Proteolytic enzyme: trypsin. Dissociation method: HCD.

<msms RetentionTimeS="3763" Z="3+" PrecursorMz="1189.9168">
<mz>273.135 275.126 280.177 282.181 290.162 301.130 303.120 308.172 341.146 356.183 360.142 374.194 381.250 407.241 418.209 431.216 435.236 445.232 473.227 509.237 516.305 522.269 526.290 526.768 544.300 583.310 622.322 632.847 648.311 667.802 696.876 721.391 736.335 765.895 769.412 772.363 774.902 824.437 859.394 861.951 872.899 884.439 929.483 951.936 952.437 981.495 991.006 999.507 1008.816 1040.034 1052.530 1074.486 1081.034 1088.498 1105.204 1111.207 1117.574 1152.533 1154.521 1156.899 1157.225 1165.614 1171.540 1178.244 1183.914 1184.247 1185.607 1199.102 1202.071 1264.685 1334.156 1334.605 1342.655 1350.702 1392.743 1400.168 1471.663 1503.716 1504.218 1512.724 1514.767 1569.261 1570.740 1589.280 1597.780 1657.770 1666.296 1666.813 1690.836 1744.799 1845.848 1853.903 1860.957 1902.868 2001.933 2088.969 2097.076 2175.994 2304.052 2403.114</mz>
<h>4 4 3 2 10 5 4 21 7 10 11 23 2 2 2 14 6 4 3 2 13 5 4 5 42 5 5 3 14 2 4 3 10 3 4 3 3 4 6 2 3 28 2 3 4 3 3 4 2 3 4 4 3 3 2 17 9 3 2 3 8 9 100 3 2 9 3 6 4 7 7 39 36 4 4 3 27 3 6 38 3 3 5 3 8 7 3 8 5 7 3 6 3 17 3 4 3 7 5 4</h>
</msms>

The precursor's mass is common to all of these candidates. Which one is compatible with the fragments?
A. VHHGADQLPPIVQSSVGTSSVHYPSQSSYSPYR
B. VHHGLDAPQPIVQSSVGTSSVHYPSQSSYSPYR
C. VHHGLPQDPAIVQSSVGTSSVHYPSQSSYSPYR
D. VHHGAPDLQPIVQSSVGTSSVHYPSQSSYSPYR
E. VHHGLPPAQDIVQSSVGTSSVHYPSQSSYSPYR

Selected: C, VHHGLPQDPAIVQSSVGTSSVHYPSQSSYSPYR. A count of matched b and y ions gives 43 for A, 45 for B, 50 for C, 43 for D and 45 for E.

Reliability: 99%
Annotation: 273.135 HY-CO internal, 275.126 HH internal, 282.181 PAI internal, 301.130 HY internal, 308.172 HGL internal, 341.146 PQD internal, 356.183 b3-H2O, 374.194 b3, 381.250 PAIV internal, 418.209 y3-NH3, 431.216 b4, 435.236 y3, 445.232 HHGL internal, 509.237 PQDPA internal, 516.305 a5, 522.269 y4, 526.290 b5-H2O, 526.768 b10^2, 544.300 b5, 583.310 b11^2, 622.322 PQDPAI internal, 632.847 b12^2, 667.802 y11^2, 696.876 b13^2, 736.335 y12^2, 769.412 b7, 772.363 y6, 774.902 b15-H2O^2, 824.437 b16-H2O^2, 859.394 y7, 861.951 b17^2, 872.899 y15^2, 884.439 b8, 951.936 y17^2, 952.437 y17^2 M+1, 981.495 b9, 999.507 b20^2, 1040.034 b21-H2O^2, 1052.530 b10, 1074.486 y9, 1088.498 y20^2, 1111.207 y31^3, 1117.574 b22^2, 1152.533 y21^2, 1154.521 y10-NH3, 1156.899 y32^3, 1157.225 y32^3 M+1, 1165.614 b11, 1171.540 y10, 1183.914 parent-H2O^3, 1184.247 parent-NH3^3, 1199.102 b23^2, 1202.071 y22^2, 1264.685 b12, 1334.605 y11, 1342.655 y25^2, 1392.743 b13, 1400.168 y26^2, 1471.663 y12, 1503.716 y28-H2O^2, 1504.218 y28-NH3^2, 1512.724 y28^2, 1569.261 y29^2, 1570.740 y13, 1597.780 y30^2, 1657.770 y14, 1666.296 y31^2, 1744.799 y15, 1845.848 y16, 1902.868 y17, 2001.933 y18, 2088.969 y19, 2097.076 b21, 2175.994 y20, 2304.052 y21, 2403.114 y22